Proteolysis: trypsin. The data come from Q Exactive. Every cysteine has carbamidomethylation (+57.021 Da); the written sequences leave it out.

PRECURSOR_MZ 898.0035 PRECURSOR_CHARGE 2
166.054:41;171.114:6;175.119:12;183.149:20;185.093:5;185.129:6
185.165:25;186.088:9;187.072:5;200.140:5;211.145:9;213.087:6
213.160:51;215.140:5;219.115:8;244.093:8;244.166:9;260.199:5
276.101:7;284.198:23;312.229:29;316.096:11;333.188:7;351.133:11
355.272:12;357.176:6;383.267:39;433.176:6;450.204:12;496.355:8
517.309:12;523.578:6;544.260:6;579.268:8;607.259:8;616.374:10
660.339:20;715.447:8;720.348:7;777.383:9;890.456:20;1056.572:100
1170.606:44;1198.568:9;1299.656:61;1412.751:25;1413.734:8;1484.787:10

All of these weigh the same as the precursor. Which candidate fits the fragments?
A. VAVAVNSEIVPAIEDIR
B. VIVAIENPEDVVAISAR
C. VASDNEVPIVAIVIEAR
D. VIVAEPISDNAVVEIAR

It is B, VIVAIENPEDVVAISAR.

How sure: 99%
Explained peaks: internal VA 171.11, y1 175.12, internal AI 185.13, a2 185.17, b2 213.16, internal EN 244.09, internal IVA 284.20, b3 312.23, y3 333.19, a4 355.27, internal IEN 357.18, b4 383.27, b5 496.36, y5 517.31, y6 616.37, y7 715.45, y10 1056.57, y11 1170.61, y12 1299.66, y13 1412.75